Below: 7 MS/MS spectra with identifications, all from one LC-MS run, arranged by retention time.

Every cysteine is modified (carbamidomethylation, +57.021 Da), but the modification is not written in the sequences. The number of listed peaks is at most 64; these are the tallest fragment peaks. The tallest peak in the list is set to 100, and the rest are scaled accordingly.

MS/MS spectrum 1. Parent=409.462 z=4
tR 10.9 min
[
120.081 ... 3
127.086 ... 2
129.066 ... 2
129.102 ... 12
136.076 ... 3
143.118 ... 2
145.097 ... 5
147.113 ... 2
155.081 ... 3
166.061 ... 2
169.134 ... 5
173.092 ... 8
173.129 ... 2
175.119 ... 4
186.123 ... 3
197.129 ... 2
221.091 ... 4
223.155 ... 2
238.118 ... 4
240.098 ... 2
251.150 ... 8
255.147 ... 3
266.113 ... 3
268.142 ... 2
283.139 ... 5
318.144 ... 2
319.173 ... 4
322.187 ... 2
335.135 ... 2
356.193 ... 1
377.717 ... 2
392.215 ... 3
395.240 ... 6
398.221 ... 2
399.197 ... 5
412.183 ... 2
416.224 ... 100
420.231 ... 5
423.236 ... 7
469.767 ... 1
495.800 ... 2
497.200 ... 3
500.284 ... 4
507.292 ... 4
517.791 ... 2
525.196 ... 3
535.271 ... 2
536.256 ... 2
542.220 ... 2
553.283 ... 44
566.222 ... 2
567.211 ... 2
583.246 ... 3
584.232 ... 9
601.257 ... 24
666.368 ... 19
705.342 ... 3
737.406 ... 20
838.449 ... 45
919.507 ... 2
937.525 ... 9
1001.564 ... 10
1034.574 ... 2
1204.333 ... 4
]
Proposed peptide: NGKEDGPVTALHPGSR (confidence 99%)
Bond coverage: 9 of 15
Protein's organism: Sordaria macrospora
Precursor neutral mass: 1633.819 Da
Interpreted peaks: 127.086: internal-GP-CO, 145.097: internal-TA-CO, 155.081: internal-GP, 169.134: internal-PV-CO, 173.092: internal-TA, 175.119: y1, 186.123: internal-GK, 197.129: internal-PV, 223.155: internal-LH-CO, 251.150: internal-LH, 268.142: y5-H2O^2, 283.139: b3-NH3, 319.173: y3, 322.187: internal-ALH, 399.197: b8^2, 412.183: b4-NH3, 416.224: y4, 423.236: internal-TALH, 517.791: y10^2, 535.271: y5-H2O, 536.256: y5-NH3, 553.283: y5, 583.246: b6-H2O, 584.232: b6-NH3, 601.257: b6, 666.368: y6, 737.406: y7, 838.449: y8, 919.507: y9-H2O, 937.525: y9, 1034.574: y10

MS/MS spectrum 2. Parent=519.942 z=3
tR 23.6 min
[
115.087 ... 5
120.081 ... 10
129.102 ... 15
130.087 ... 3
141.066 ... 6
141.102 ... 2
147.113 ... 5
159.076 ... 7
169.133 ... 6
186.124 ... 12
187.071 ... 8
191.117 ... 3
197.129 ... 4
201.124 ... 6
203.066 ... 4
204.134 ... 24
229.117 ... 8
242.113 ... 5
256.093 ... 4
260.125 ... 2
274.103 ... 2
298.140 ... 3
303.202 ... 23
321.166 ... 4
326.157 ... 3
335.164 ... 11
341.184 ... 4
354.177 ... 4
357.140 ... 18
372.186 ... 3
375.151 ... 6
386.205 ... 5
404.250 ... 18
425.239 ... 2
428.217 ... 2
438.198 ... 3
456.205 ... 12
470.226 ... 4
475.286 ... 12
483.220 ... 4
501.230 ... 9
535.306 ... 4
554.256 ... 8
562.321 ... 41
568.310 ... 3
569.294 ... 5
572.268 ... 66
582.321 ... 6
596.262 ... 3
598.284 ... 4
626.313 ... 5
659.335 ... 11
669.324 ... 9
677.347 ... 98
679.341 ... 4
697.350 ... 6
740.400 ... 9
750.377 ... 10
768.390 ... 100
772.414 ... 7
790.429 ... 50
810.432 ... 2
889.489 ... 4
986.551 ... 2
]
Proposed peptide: ADGKEAPVIDSATVGK (confidence 99%)
Bond coverage: 13 of 15
Protein's organism: Sordaria macrospora
Precursor neutral mass: 1556.804 Da
Interpreted peaks: 129.102: y1-H2O, 130.087: y1-NH3, 147.113: y1, 159.076: a2, 169.133: internal-PV-CO, 186.124: y2-H2O, 187.071: b2, 197.129: internal-PV, 201.124: internal-TV, 203.066: internal-DS, 204.134: y2, 229.117: internal-ID, 242.113: b5-H2O^2, 256.093: internal-DSA-H2O, 260.125: internal-SAT, 274.103: internal-DSA, 298.140: internal-EAP, 303.202: y3, 326.157: b7-H2O^2, 335.164: b7^2, 354.177: b4-H2O, 372.186: b4, 375.151: internal-DSAT, 386.205: internal-GKEA, 404.250: y4, 425.239: internal-PVID, 475.286: y5, 483.220: b5-H2O, 501.230: b5, 554.256: b6-H2O, 562.321: y6, 572.268: b6, 659.335: y7-H2O, 669.324: b7, 677.347: y7, 697.350: b15-H2O^2, 750.377: b8-H2O, 768.390: b8, 772.414: y8-H2O, 790.429: y8, 986.551: y10

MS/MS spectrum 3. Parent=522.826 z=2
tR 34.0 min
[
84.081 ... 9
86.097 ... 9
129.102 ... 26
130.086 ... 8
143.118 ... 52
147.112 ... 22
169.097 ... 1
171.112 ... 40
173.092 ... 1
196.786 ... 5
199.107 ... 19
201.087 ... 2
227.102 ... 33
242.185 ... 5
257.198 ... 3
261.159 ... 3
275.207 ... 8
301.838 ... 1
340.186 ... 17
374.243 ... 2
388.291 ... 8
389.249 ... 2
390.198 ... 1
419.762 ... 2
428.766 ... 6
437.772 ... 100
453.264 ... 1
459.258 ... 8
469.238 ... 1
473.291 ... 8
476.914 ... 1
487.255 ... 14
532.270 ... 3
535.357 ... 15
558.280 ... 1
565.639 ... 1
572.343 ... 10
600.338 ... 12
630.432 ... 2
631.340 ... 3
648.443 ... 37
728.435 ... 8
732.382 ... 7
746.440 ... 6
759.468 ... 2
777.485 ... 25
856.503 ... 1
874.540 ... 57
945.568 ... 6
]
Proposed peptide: VAPELFLKK (confidence 99%)
Bond coverage: 8 of 8
Protein's organism: Sordaria macrospora
Precursor neutral mass: 1043.637 Da
Interpreted peaks: 84.081: immonium K-NH3, 86.097: immonium L/I, 129.102: y1-H2O, 130.086: y1-NH3, 143.118: a2, 147.112: y1, 169.097: internal-AP, 171.112: b2, 199.107: internal-PE-CO, 227.102: internal-PE, 242.185: internal-LK, 257.198: y2-H2O, 261.159: internal-LF, 275.207: y2, 340.186: internal-PEL, 374.243: internal-LFL, 388.291: y3, 389.249: y6^2, 428.766: y7-H2O^2, 437.772: y7^2, 473.291: y8^2, 487.255: internal-PELF, 535.357: y4, 600.338: internal-PELFL, 648.443: y5, 728.435: internal-PELFLK, 759.468: y6-H2O, 777.485: y6, 874.540: y7, 945.568: y8

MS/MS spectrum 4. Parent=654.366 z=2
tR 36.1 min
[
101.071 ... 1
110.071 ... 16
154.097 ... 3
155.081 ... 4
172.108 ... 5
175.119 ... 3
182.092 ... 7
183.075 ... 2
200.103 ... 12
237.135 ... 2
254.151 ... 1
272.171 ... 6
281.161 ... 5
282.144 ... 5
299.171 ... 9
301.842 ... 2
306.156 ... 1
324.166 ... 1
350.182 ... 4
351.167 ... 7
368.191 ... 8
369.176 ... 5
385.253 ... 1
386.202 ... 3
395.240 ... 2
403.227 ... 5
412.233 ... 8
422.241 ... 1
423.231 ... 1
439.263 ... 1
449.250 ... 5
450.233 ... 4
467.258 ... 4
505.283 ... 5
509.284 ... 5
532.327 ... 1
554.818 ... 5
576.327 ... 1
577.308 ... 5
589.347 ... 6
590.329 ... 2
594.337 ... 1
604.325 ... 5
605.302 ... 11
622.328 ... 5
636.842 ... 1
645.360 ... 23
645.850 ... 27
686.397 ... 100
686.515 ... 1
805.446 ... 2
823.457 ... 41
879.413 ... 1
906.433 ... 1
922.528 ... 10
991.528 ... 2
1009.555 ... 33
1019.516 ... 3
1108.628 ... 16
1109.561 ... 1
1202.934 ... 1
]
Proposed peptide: QAVSVHPGFLPR (confidence 99%)
Bond coverage: 11 of 11
Protein's organism: Sordaria macrospora
Precursor neutral mass: 1306.717 Da
Interpreted peaks: 101.071: a1, 110.071: immonium H, 155.081: internal-PG, 172.108: a2, 175.119: y1, 182.092: b2-H2O, 183.075: b2-NH3, 200.103: b2, 237.135: internal-VH, 272.171: y2, 281.161: b3-H2O, 282.144: b3-NH3, 299.171: b3, 306.156: internal-SVH-H2O, 324.166: internal-SVH, 368.191: b4-H2O, 369.176: b4-NH3, 385.253: y3, 386.202: b4, 412.233: y7^2, 423.231: internal-VSVH, 467.258: b5-H2O, 505.283: y9^2, 532.327: y4, 554.818: y10^2, 589.347: y5, 590.329: y11^2, 594.337: a6, 604.325: b6-H2O, 605.302: b6-NH3, 622.328: b6, 645.360: precursor-H2O^2, 645.850: precursor-NH3^2, 686.397: y6, 823.457: y7, 906.433: b9-NH3, 922.528: y8, 1009.555: y9, 1019.516: b10-NH3, 1108.628: y10

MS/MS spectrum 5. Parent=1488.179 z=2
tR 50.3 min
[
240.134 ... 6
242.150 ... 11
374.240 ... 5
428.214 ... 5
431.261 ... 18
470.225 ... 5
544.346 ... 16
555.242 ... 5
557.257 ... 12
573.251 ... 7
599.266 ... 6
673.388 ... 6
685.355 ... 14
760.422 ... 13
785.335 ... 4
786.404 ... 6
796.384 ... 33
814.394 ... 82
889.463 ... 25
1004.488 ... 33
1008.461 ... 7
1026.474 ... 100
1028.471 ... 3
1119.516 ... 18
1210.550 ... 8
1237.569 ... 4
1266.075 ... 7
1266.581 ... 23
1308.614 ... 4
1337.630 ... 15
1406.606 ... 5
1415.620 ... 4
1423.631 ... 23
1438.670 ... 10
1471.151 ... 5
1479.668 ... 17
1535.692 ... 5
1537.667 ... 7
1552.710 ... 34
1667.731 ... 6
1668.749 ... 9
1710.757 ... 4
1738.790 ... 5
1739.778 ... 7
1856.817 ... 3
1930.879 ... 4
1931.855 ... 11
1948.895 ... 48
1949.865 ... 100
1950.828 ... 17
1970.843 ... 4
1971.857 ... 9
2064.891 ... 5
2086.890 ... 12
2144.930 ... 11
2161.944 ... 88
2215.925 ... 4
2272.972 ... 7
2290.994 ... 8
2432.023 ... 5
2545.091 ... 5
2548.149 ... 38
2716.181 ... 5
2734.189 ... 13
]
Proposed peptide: IQADEKEPDPNADNTAFDDESELGNLK (confidence 99%)
Bond coverage: 21 of 26
Protein's organism: Sordaria macrospora
Precursor neutral mass: 2974.343 Da
Interpreted peaks: 242.150: b2, 374.240: y3, 428.214: b4, 431.261: y4, 470.225: internal-KEPD, 544.346: y5, 557.257: b5, 673.388: y6, 685.355: b6, 760.422: y7, 786.404: a7, 796.384: b7-H2O, 814.394: b7, 889.463: y8, 1004.488: y9, 1008.461: b9-H2O, 1026.474: b9, 1119.516: y10, 1237.569: b11, 1266.581: y11, 1308.614: b12, 1337.630: y12, 1406.606: b13-NH3, 1423.631: b13, 1438.670: y13, 1479.668: precursor-NH3^2, 1535.692: y14-NH3, 1537.667: b14, 1552.710: y14, 1667.731: y15, 1738.790: y16, 1856.817: b17, 1931.855: y18-H2O, 1949.865: y18, 1971.857: b18, 2064.891: y19, 2086.890: b19, 2144.930: y20-NH3, 2161.944: y20, 2215.925: b20, 2272.972: y21-H2O, 2290.994: y21, 2432.023: b22, 2545.091: b23, 2548.149: y23, 2734.189: y25

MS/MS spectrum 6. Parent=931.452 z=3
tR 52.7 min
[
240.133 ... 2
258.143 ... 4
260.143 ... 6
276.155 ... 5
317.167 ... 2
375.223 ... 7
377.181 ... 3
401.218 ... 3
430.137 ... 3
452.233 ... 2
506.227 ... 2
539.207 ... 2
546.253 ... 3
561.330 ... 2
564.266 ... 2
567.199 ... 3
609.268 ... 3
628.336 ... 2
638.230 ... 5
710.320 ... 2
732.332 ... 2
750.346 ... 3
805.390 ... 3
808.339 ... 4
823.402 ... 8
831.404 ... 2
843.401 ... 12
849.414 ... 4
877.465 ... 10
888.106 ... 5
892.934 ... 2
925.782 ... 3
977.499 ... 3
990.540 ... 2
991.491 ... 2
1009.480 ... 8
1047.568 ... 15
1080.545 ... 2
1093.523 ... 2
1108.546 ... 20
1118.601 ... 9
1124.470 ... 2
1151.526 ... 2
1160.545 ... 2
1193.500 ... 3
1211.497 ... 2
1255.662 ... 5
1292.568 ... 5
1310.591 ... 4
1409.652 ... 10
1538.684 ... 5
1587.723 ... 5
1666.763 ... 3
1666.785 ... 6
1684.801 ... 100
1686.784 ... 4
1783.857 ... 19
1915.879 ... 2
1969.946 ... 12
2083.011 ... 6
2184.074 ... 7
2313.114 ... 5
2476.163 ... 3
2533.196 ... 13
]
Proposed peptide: MKGYETLWVPGCDHAGISTQSVVEK (confidence 99%)
Bond coverage: 17 of 24
Protein's organism: Sordaria macrospora
Precursor neutral mass: 2791.334 Da
Interpreted peaks: 258.143: y2-H2O, 260.143: b2, 276.155: y2, 317.167: b3, 375.223: y3, 401.218: internal-TLW, 430.137: internal-PGCD, 561.330: y5, 567.199: internal-PGCDH, 609.268: b5, 628.336: y12^2, 638.230: internal-PGCDHA, 710.320: b6, 805.390: b7-H2O, 823.402: b7, 877.465: y8, 925.782: precursor-NH3^3, 990.540: y9, 1009.480: b8, 1047.568: y10, 1108.546: b9, 1118.601: y11, 1151.526: b21-NH3^2, 1255.662: y12, 1587.723: y15, 1666.785: y16-H2O, 1684.801: y16, 1783.857: y17, 1915.879: b17, 1969.946: y18, 2083.011: y19, 2184.074: y20, 2313.114: y21, 2476.163: y22, 2533.196: y23

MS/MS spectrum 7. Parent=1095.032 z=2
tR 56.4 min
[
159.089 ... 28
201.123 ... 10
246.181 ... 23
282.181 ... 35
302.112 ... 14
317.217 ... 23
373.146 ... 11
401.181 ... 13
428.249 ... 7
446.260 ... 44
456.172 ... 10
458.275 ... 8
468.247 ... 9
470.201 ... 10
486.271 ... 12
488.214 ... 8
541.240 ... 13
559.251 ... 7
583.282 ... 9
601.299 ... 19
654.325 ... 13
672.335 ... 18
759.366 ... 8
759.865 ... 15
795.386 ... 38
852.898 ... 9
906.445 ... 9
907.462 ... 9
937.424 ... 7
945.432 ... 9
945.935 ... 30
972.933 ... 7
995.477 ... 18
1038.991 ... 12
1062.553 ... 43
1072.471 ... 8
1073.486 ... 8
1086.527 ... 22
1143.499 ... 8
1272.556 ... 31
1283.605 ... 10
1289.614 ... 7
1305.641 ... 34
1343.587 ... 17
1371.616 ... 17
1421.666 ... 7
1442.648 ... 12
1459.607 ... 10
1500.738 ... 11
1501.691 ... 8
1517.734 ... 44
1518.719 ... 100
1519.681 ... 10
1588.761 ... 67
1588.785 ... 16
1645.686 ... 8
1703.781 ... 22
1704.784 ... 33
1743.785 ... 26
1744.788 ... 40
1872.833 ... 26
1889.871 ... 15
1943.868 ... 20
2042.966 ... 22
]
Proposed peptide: LSVWDAPDQDRPTFDEAVK (confidence 99%)
Bond coverage: 12 of 18
Protein's organism: Sordaria macrospora
Precursor neutral mass: 2188.049 Da
Interpreted peaks: 159.089: immonium W, 201.123: b2, 246.181: y2, 282.181: b3-H2O, 302.112: internal-WD, 317.217: y3, 401.181: internal-VWD, 428.249: y4-H2O, 446.260: y4, 456.172: internal-PDQD, 458.275: a4, 470.201: internal-WDAP, 486.271: b4, 488.214: internal-SVWD, 583.282: b5-H2O, 601.299: b5, 654.325: b6-H2O, 672.335: b6, 759.366: y13^2, 906.445: y8, 945.432: y16^2, 1062.553: y9, 1086.527: precursor-NH3^2, 1283.605: b11, 1305.641: y11, 1517.734: y13, 1588.761: y14, 1703.781: y15, 1704.784: y15 M+1, 1743.785: b15, 1744.788: b15 M+1, 1872.833: b16, 1889.871: y16, 1943.868: b17, 2042.966: b18

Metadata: Organism(s): Sordaria macrospora. Sample details: strain: R19027 (wild type); genotype: wild type; genome: PRJNA391581; material: mycelium; time: 7 days; medium: BMM liquid medium; method: trypsin digestion, pH 8. Peptides were produced with trypsin as the protease.